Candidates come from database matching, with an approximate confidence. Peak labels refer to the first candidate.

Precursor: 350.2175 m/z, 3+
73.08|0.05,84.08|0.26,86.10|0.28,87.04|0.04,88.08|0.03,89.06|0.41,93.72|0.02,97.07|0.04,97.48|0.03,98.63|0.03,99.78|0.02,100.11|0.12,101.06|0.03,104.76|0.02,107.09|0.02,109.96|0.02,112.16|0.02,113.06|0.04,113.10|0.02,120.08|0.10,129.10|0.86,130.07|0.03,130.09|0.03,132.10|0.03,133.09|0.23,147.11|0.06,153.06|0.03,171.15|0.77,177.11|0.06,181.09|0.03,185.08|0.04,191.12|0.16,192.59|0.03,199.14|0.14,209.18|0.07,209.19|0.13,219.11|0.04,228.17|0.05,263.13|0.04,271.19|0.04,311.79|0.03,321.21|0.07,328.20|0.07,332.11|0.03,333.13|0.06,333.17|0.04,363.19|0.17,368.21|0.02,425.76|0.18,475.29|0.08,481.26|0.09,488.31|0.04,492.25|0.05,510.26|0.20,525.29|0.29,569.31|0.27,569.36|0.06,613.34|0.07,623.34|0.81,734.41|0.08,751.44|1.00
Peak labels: 147.11 = y1+ +K | 363.19 = y3+ +SE | 510.26 = y4+ +F | 623.34 = y5+ +L | 751.44 = y6+ +K | 425.76 = y7++ +V | 475.29 = y8++ +V | 199.14 = b2+ +VV | 129.10 = y1-H2O+ | 130.09 = y1-NH3+ | 492.25 = y4-H2O+ | 734.41 = y6-NH3+ | 171.15 = a2+ | 228.17 = VK internal | 84.08 = imm. K-NH3 | 86.10 = imm. L/I | 120.08 = imm. F
Matches:
  VVVKLFSEK - 99%
Calculated mass: 1047.6328 Da; Precursor mass error: -2.1 ppm; Intensity explained: 63%; Backbone bonds with an ion: 7 of 8; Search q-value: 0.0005; Protein match: Peroxisomal acyl-coenzyme A oxidase 1 (ACOX1, Q15067); Taxon: Homo sapiens; Precursor neutral mass: 1047.631 Da; Order not fixed by the main ion series: S7-E8

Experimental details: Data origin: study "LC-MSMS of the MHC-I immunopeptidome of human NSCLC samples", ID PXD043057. The material is from Homo sapiens. Sample conditions: material: lung tumor tissue; clinical group: non-small cell lung carcinoma; extract: MHC class I immunoprecipitation (W6/32), eluted peptides. Protease digestion: not performed. The experiment used orbitrap as its mass spectrometer.